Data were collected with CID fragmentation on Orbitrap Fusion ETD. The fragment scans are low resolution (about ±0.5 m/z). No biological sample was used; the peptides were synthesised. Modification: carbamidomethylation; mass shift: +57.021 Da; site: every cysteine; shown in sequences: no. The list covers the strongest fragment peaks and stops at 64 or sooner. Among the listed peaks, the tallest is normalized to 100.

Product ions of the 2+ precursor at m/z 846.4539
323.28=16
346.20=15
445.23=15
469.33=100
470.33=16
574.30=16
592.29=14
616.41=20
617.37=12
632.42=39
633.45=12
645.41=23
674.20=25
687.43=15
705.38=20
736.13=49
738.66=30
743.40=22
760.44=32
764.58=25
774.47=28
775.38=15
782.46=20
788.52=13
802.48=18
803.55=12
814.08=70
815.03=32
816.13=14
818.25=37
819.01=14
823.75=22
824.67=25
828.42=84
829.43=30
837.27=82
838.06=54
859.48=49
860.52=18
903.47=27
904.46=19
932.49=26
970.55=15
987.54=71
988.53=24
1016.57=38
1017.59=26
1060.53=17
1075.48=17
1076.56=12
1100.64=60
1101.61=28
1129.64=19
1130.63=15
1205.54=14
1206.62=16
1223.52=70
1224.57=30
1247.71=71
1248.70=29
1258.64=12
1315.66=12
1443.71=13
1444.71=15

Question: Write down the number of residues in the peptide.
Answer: Residues: 14.

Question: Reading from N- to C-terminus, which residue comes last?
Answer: Lysine, i.e. K.

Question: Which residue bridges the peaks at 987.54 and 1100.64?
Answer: The two peaks differ by 113.10; this matches leucine or isoleucine (L/I), residue mass 113.08.

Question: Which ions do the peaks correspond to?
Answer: b3 at 346.20, b4 at 445.23, y4 at 469.33, y4 M+1 at 470.33, b5-H2O at 574.30, b5 at 592.29, y5 at 632.42, y5 M+1 at 633.45, b6-H2O at 687.43, b6 at 705.38, y12++ at 738.66, y6-NH3 at 743.40, y6 at 760.44, prec-H2O++ at 837.27, y7 at 859.48, y7 M+1 at 860.52, b8 at 932.49, y8-NH3 at 970.55, y8 at 987.54, y8 M+1 at 988.53, b9 at 1060.53, y9 at 1100.64, y9 M+1 at 1101.61, b10-H2O at 1205.54, b10-NH3 at 1206.62, b10 at 1223.52, b10 M+1 at 1224.57, y10 at 1247.71, y10 M+1 at 1248.70

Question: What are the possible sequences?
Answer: SEEVFLQVQYPPKK
Estimated probability: 0.99